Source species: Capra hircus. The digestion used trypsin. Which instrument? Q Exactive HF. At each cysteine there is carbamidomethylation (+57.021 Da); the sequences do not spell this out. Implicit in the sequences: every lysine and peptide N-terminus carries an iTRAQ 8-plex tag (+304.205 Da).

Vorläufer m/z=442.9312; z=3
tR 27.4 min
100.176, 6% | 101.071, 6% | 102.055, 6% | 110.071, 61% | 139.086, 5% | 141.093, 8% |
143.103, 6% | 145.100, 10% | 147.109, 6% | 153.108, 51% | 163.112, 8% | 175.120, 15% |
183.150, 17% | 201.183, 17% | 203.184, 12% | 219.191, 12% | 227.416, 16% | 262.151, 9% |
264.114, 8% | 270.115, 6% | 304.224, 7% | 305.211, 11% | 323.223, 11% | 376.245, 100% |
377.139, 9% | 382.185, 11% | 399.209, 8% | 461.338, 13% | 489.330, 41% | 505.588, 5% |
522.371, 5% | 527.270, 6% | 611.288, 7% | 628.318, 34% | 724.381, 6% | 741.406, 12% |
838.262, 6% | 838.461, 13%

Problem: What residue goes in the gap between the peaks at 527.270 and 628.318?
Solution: Delta = 101.048; match: threonine (T) (residue mass 101.048).

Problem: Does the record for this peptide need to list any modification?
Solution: Modifications to report: none.

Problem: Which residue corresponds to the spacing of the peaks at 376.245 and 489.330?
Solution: The two peaks differ by 113.085; this matches leucine or isoleucine (L/I), residue mass 113.084.

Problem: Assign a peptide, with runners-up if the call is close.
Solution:
* ALPITQHSR	secure, 99%

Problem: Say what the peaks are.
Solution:
101.071 → imm(Q)
110.071 → imm(H)
175.120 → y(1)
262.151 → y(2)
305.211 → whole tag
376.245 → b(1)
382.185 → y(3)-NH3
399.209 → y(3)
461.338 → a(2)
489.330 → b(2)
527.270 → y(4)
611.288 → y(5)-NH3
628.318 → y(5)
724.381 → y(6)-NH3
741.406 → y(6)
838.461 → y(7)

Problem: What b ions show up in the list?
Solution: b1 and b2.

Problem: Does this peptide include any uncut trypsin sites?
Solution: Missed sites: 0.

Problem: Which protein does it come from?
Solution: Pre-mRNA-splicing factor SYF1 (XAB2, A0A452E8N3), residues 176 to 184; it is shared, with other genes numbering 2.